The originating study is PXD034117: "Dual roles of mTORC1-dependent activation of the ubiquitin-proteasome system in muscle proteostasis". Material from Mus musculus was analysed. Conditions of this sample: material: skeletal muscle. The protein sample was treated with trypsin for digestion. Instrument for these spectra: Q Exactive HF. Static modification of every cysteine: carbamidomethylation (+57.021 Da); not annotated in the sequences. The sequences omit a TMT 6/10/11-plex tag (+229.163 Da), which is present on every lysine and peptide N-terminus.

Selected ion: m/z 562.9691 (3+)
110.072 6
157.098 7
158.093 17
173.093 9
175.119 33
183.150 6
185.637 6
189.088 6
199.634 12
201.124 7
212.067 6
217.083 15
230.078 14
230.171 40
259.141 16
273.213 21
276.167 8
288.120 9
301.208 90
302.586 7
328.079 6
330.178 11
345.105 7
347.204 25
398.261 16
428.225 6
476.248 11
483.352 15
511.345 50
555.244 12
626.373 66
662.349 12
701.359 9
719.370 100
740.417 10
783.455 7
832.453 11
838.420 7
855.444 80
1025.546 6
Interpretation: APLDNDIGVSEATR (confidence 99%)
Mods: only the fixed ones | Chemical formula: C68[13C]4H120N19[15N]O26 | Precursor mass error: +4.0 ppm | Bond coverage: 12 of 13 | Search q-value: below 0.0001 | Neutral mass: 1685.885 Da
What each peak is:
110.072 6 ?
157.098 7 int. GV
158.093 17 y1-NH3
173.093 9 int. AT
175.119 33 y1
183.150 6 ?
185.637 6 ?
189.088 6 int. SE-CO
199.634 12 ?
201.124 7 ?
212.067 6 ?
217.083 15 int. SE
230.078 14 int. DN
230.171 40 whole tag
259.141 16 y2-NH3
273.213 21 a1
276.167 8 y2
288.120 9 int. SEA
301.208 90 b1
302.586 7 ?
328.079 6 ?
330.178 11 y3-NH3
345.105 7 int. DND
347.204 25 y3
398.261 16 b2
428.225 6 ?
476.248 11 y4
483.352 15 a3
511.345 50 b3
555.244 12 int. PLDND
626.373 66 b4
662.349 12 y6
701.359 9 y7-H2O
719.370 100 y7
740.417 10 b5
783.455 7 ?
832.453 11 y8
838.420 7 b6-NH3
855.444 80 b6
1025.546 6 b8